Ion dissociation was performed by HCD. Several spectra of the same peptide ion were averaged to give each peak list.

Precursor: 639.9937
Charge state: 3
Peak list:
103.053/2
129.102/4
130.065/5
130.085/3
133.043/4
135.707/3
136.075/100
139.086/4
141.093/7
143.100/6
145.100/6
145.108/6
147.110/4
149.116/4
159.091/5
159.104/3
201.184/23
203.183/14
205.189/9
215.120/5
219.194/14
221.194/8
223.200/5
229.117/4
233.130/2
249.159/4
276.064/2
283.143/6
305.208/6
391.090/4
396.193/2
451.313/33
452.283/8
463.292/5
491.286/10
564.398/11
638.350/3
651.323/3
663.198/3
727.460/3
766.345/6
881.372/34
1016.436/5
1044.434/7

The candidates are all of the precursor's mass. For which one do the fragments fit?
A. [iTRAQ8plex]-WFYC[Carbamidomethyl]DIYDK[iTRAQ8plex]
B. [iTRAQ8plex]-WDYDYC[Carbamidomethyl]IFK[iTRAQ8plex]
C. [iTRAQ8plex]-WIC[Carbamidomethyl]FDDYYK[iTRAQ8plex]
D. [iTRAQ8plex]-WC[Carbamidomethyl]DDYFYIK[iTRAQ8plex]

Answer D: [iTRAQ8plex]-WC[Carbamidomethyl]DDYFYIK[iTRAQ8plex].

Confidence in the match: 0.99
Ion assignments:
* 451.313 = y1
* 564.398 = y2
* 727.460 = y3
* 491.286 = b1
* 651.323 = b2
* 766.345 = b3
* 881.372 = b4
* 1044.434 = b5
* 463.292 = a1
* 1016.436 = a5
* 276.064 = int. C[Carbamidomethyl]D
* 391.090 = int. C[Carbamidomethyl]DD
* 133.043 = imm(C(cam))
* 136.075 = imm(Y)
* 159.091 = imm(W)
* 305.208 = intact tag